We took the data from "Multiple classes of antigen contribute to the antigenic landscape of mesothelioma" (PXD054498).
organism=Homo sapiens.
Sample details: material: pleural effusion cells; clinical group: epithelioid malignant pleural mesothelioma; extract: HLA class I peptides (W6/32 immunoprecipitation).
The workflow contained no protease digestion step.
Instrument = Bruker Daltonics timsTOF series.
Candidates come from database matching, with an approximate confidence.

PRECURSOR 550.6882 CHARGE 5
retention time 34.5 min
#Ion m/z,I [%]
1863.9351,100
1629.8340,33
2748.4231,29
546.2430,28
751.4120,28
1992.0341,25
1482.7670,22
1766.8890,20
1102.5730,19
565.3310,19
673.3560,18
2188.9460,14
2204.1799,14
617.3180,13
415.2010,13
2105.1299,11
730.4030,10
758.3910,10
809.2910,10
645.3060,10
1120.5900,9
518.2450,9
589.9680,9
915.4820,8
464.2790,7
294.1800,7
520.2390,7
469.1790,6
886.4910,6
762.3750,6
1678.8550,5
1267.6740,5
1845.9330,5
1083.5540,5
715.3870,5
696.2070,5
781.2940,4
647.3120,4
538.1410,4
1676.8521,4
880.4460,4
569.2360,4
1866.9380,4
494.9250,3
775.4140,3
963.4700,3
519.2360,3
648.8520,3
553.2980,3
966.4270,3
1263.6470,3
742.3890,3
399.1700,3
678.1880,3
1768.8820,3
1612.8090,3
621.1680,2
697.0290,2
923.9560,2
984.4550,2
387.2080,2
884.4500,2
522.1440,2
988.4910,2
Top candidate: SRNGMVLKPHFHKDWQRRVATW
Reliability: fairly high
Modifications: none
Chemical formula: C124H189N41O29S
Calculated monoisotopic mass: 2748.4296 Da
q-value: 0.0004
Protein's organism: Homo sapiens
Order not shown by the fragments: S1-G4, K13-D14, W15-W22
Marked peaks: 387.2080 (a4), 415.2010 (b4), 494.9250 (y11^3), 518.2450 (a5), 519.2360 (internal PHFH), 546.2430 (b5), 617.3180 (a6), 645.3060 (b6), 673.3560 (y10^2), 730.4030 (a7), 758.3910 (b7), 886.4910 (b8), 923.9560 (y14-NH3^2), 1102.5730 (y8), 1120.5900 (b10), 1267.6740 (b11), 1482.7670 (y11), 1612.8090 (y12-NH3), 1629.8340 (y12), 1766.8890 (y13), 1845.9330 (y14-H2O), 1863.9351 (y14), 1992.0341 (y15), 2105.1299 (y16), 2204.1799 (y17)